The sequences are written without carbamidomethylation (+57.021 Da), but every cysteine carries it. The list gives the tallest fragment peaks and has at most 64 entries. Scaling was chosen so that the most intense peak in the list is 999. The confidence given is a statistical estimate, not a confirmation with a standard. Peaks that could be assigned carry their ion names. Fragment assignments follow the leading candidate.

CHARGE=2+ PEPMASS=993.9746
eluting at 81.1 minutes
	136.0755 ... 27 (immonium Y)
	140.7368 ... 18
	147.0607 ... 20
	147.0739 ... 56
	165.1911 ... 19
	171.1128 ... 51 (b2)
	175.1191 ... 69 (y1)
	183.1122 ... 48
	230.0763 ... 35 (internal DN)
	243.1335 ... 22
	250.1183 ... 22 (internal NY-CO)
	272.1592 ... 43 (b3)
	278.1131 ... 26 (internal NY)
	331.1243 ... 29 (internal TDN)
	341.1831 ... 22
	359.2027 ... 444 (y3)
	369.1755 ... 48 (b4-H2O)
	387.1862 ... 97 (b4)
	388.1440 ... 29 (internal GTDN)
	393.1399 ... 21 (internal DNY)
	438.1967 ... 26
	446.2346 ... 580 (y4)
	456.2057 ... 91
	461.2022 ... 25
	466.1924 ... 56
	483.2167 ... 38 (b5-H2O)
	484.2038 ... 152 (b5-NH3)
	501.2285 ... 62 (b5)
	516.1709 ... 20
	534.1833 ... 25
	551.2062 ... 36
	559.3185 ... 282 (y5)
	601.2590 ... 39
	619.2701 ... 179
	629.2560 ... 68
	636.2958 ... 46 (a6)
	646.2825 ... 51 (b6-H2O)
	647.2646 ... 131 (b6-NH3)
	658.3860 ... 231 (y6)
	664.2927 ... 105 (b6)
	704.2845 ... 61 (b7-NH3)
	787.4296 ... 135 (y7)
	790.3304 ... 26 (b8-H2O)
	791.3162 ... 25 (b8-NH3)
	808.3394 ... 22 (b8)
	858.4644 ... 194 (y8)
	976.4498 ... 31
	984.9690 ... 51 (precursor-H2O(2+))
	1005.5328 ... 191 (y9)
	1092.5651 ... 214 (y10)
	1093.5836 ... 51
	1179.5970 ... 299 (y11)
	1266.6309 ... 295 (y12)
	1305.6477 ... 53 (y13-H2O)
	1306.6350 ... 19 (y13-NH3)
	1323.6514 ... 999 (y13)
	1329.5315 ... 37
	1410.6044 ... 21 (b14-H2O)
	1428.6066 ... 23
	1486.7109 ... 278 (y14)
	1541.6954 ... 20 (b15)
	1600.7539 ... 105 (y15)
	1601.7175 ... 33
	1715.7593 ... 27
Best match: LGTDNYGSSSFAEVLSPSR (confident)
Formula: C85H131N23O32
Mass error: +0.8 ppm
Intensity explained: 85%
Bond coverage: 16 of 18
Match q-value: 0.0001
Residues whose order the peaks leave open: L1-G2, P17-S18

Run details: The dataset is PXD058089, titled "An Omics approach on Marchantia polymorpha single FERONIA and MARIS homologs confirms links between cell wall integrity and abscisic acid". Biological source: Marchantia polymorpha. Proteolytic enzyme: trypsin. Instrument used: Q Exactive Plus. Fragmentation used: HCD.